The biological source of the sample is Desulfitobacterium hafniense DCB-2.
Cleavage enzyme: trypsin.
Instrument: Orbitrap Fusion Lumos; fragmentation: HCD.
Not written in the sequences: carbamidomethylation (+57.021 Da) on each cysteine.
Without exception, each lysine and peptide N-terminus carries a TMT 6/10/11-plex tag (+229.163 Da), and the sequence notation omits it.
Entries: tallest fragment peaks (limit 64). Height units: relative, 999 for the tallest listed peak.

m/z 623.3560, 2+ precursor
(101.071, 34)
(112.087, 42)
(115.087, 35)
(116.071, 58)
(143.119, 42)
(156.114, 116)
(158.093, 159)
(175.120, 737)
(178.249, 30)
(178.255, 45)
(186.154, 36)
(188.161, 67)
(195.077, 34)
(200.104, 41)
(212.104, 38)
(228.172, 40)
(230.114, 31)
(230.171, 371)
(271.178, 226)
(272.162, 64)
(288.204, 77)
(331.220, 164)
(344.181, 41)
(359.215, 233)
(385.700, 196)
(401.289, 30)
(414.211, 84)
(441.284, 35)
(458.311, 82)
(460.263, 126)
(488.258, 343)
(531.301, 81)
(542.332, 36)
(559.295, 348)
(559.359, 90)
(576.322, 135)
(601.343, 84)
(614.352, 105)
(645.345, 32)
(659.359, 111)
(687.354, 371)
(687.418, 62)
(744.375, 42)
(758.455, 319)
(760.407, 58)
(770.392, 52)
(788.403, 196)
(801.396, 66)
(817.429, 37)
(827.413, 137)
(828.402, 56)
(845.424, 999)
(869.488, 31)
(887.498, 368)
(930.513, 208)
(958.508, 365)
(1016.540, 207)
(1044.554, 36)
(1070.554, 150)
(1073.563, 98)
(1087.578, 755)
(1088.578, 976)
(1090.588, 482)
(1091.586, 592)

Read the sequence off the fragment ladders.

The precursor at m/z 623.3560 with charge 2+ has a neutral mass of 1244.697 Da.

y series, read from the C-terminus, beginning at water plus a proton (19.018):
y1 175.120: +156.102 = R
y2 288.204: +113.084 = L/I
y3 401.289: +113.085 = L/I
y4 458.311: +57.022 = G
y5 559.359: +101.048 = T
y6 687.418: +128.059 = Q
y7 758.455: +71.037 = A
y8 887.498: +129.043 = E
Interval from the last y ion to the full peptide (MH+): 358.21 = E with the terminal +229.16

b ladder, read from the N-terminal end, beginning with a proton (1.007):
b1 359.215: +358.208 = E with the terminal +229.16
b2 488.258: +129.043 = E
b3 559.295: +71.037 = A
b4 687.354: +128.059 = Q
b5 788.403: +101.049 = T
b6 845.424: +57.021 = G
b7 958.508: +113.084 = L/I
End of the b ladder to MH+ - H2O: 269.19 = a gap, perhaps L/I + R

Match = EEAQTGILR, mass (calc.) = 1244.693 Da. Caveat: nothing in these steps tells L from I.

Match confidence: 0.99
Annotated peaks:
101.071  imm Q
112.087  imm R-NH3
158.093  y1-NH3
175.120  y1
200.104  int AQ
212.104  int QT-H2O
230.114  int QT
230.171  tag ion
271.178  y2-NH3
272.162  int TGI
288.204  y2
331.220  a1
359.215  b1
401.289  y3
441.284  y4-NH3
458.311  y4
460.263  a2
488.258  b2
531.301  a3
542.332  y5-NH3
559.295  b3
559.359  y5
614.352  p-H2O++
659.359  a4
687.354  b4
687.418  y6
758.455  y7
760.407  a5
770.392  b5-H2O
788.403  b5
817.429  a6
827.413  b6-H2O
828.402  b6-NH3
845.424  b6
869.488  y8-H2O
887.498  y8
930.513  a7
958.508  b7